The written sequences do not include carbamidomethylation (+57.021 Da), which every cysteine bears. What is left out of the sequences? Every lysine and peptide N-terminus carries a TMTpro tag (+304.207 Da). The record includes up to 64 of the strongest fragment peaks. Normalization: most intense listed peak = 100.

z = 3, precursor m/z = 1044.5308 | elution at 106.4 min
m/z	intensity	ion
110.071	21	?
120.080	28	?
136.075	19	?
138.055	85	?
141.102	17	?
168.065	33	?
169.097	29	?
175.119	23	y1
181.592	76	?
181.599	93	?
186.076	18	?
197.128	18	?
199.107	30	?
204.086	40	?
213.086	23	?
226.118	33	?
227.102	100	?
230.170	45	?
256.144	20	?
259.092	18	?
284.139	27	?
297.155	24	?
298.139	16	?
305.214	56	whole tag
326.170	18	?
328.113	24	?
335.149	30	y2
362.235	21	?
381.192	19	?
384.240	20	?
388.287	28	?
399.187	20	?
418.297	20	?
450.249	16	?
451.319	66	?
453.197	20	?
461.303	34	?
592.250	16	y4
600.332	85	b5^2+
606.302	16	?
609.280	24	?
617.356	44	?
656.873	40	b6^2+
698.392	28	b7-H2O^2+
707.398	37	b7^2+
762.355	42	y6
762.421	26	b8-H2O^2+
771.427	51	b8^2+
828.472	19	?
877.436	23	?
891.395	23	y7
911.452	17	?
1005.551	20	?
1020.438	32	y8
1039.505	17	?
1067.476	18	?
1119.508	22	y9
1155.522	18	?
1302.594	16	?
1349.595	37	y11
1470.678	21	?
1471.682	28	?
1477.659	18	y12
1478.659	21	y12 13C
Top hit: KMESDLTQLQTEVEEAVQECR [0.99]
Error: -2.1 ppm | Organism: Mus musculus | Order taken from the database: K1-D5, T11-E12, A16-V17, Q18-E19

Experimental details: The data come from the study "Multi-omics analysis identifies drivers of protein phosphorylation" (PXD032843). Origin (species): Mus musculus. Conditions of this sample: strain: Collaborative Cross strains (mixed in multiplex); material: heart; treatment: fasted 6 hours; extract: Fe-NTA phosphopeptide enrichment; multiplexed samples: male and female mice of 58 Collaborative Cross strains plus pooled reference. The digestion used trypsin. Precursors were fragmented using HCD.